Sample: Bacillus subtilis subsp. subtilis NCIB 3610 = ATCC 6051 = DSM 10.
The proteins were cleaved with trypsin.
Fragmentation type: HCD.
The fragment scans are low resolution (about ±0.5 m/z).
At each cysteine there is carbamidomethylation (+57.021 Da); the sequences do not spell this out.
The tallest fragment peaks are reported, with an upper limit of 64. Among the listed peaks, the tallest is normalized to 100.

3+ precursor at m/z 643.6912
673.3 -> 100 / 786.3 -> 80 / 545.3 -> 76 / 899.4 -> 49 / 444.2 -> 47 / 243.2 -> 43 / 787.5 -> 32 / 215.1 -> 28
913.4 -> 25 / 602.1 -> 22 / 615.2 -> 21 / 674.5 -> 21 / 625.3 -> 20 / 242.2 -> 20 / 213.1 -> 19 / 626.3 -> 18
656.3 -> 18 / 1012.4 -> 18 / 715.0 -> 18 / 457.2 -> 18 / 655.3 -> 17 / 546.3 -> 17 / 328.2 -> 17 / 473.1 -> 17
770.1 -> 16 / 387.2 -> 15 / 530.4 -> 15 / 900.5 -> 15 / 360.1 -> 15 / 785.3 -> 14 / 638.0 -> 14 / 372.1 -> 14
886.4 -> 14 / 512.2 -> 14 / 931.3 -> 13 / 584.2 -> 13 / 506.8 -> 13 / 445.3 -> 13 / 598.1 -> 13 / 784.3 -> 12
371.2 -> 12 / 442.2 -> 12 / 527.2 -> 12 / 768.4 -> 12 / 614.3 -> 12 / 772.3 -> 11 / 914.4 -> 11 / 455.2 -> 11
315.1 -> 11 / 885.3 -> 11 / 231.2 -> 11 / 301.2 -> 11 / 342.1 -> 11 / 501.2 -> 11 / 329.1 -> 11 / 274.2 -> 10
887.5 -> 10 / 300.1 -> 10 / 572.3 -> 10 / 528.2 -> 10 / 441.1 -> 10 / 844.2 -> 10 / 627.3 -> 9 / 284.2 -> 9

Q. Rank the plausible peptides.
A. IETEEIESVLLQTGLVR
Estimated confidence: near certain, 99%

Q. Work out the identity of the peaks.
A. y2 at 274.2 | y3 at 387.2 | y4 at 444.2 | y5 at 545.3 | y6 at 673.3 | y7 at 786.3 | y8 at 899.4 | b2 at 243.2 | b4 at 473.1 | b5 at 602.1 | b8 at 931.3 | b10^2 at 572.3 | y6-NH3 at 656.3 | y7-H2O at 768.4 | b5-H2O at 584.2 | b9-H2O at 1012.4 | b9-H2O^2 at 506.8 | y15^2 or b7 at 844.2 | y4 M+1 at 445.3 | y5 M+1 at 546.3 | y6 M+1 at 674.5 | y7 M+1 at 787.5 | y8 M+1 at 900.5